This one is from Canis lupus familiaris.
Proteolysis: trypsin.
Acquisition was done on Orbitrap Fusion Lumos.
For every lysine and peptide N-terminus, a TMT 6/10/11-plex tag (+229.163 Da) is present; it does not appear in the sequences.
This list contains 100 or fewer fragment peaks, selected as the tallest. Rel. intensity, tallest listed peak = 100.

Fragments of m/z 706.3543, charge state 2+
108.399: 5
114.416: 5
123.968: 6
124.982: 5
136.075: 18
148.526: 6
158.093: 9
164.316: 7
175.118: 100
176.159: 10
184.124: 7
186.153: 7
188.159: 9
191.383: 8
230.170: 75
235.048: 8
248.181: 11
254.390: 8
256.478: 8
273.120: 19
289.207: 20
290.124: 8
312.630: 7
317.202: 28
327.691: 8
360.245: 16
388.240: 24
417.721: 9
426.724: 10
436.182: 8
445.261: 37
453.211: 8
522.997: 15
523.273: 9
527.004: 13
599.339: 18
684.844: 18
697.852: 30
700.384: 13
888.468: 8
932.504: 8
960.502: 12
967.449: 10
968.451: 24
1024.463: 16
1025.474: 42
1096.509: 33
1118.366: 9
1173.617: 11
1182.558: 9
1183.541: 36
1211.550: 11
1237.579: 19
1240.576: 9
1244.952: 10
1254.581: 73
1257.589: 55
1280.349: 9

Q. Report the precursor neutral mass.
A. In daltons, 1410.694, from (m/z − 1.00728) × 2.

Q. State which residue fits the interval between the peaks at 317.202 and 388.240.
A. Subtraction gives 71.038, which matches the residue mass of alanine (A) (71.037).

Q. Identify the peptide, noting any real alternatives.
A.
* SAGPGTSTAYDR, probability 99%

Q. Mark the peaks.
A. 175.118 (y1) | 453.211 (y3) | 967.449 (y9) | 1024.463 (y10) | 317.202 (b1) | 388.240 (b2) | 445.261 (b3) | 599.339 (b5) | 700.384 (b6) | 888.468 (b8) | 1237.579 (b11) | 158.093 (y1-NH3) | 273.120 (y2-NH3) | 436.182 (y3-NH3) | 289.207 (a1) | 360.245 (a2) | 697.852 (parent-NH3^2+) | 136.075 (imm Y) | 230.170 (intact tag)

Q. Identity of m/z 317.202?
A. mz=317.202; ion=b1; description=the first residue (S), charge 1+

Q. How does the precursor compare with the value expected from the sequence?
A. That is an error of -0.1 ppm, since the calculated m/z is 706.3544.